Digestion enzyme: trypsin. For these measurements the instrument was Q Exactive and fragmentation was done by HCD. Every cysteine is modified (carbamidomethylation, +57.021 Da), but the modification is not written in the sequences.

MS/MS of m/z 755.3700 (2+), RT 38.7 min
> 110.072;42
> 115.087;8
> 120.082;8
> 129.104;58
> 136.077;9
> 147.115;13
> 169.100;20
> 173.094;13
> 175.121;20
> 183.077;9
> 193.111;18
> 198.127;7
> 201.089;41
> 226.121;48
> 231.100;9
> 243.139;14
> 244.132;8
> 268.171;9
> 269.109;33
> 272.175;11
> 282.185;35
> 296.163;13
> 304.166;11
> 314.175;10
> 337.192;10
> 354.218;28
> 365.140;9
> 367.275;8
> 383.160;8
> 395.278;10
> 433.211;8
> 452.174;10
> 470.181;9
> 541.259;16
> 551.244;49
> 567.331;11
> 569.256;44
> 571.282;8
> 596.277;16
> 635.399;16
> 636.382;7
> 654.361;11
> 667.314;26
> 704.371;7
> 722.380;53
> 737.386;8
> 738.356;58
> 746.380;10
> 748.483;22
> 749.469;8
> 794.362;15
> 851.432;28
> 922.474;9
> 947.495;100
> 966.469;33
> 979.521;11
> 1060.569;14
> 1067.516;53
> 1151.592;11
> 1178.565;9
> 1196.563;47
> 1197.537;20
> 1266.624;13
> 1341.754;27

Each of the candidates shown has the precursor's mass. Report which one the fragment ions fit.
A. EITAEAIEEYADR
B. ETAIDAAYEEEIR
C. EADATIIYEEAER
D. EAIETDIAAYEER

Best fit: D
How many b and y ions match? 3 for A, 2 for B, 3 for C and 12 for D.

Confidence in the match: 99%
Labelled peaks:
738.356  y6
1067.516  y9
1196.563  y10
201.089  b2
966.469  y8
851.432  y7
667.314  y5
175.121  y1
596.277  y4
173.094  a2
296.163  b3-H2O
304.166  y2
314.175  b3
183.077  b2-H2O
136.077  Imm-Y
433.211  y3